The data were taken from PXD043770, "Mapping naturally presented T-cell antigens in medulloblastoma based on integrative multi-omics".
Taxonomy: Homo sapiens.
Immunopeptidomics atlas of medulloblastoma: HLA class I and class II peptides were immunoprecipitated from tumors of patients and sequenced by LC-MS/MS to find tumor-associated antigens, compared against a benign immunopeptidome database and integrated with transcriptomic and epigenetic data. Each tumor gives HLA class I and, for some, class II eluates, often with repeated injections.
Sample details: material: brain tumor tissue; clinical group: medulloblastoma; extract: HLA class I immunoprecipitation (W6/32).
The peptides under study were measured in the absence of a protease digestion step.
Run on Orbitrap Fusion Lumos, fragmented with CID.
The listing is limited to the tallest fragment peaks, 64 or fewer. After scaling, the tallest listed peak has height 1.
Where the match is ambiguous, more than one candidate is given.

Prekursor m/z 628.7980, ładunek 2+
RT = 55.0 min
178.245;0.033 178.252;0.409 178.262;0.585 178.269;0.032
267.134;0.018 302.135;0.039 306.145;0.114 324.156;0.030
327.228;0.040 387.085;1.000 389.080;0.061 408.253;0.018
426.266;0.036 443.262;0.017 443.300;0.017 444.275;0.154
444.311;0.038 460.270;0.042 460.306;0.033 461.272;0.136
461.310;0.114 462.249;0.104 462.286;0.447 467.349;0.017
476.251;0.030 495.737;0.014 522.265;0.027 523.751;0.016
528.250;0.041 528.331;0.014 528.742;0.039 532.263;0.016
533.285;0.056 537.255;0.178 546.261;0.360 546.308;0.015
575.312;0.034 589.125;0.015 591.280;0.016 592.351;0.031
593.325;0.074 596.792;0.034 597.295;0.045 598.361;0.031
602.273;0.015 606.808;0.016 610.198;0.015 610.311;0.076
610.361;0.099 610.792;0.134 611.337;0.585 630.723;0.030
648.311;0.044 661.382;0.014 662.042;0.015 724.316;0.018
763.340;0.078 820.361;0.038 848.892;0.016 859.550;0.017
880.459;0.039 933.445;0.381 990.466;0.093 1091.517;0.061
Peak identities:
y2	267.134
y3	324.156
y7	724.316
b4	533.285
b5	648.311
b6	763.340
b7	820.361
b8	933.445
b9	990.466
b9^2+	495.737
b10	1091.517
b10^2+	546.261
y3-H2O	306.145
y5-H2O	476.251
y6-H2O	591.280
b10-H2O^2+	537.255
Candidate peptides: {"RTFQDDGLGTF": "99%"}
Modified residues: none
Chemical formula: C55H81N15O19
Monoisotopic mass: 1255.5833 Da
Intensity explained: 24%
Bonds covered: 7 of 10
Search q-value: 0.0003
Source protein: Seizure 6-like protein (SEZ6L, Q9BYH1)
Protein's organism: Homo sapiens